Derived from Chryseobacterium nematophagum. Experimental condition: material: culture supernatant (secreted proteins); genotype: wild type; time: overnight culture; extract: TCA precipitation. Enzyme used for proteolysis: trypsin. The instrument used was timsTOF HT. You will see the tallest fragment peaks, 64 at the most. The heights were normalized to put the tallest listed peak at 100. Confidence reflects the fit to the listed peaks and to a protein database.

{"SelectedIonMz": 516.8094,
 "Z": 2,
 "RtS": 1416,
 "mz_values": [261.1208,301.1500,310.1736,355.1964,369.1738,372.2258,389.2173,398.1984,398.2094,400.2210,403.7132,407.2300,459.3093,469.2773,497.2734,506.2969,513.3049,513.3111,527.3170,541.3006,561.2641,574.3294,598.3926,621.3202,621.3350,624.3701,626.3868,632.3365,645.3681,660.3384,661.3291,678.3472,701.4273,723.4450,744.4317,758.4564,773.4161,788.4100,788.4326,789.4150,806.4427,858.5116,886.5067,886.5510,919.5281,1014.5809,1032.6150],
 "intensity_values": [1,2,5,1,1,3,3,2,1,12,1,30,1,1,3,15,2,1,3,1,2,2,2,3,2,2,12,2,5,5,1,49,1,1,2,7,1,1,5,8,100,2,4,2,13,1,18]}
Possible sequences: {"LIKGDVPYK": "99%"}
Mass error: +2.6 ppm | Protein: T9SS C-terminal target domain-containing protein (D1632_11810, A0A3M7L6U2) | Species: Chryseobacterium nematophagum | Precursor neutral mass: 1031.604 Da | Residues whose order the peaks leave open: none
Ion assignments: 301.1500: KGD internal; 310.1736: y2; 389.2173: y3-H2O; 400.2210: KGDV internal; 407.2300: y3; 506.2969: y4; 527.3170: b5; 598.3926: a6; 621.3202: y5; 626.3868: b6; 660.3384: y6-H2O; 661.3291: y6-NH3; 678.3472: y6; 723.4450: b7; 788.4326: y7-H2O; 789.4150: y7-NH3; 806.4427: y7; 858.5116: a8; 886.5067: b8; 919.5281: y8; 1032.6150: parent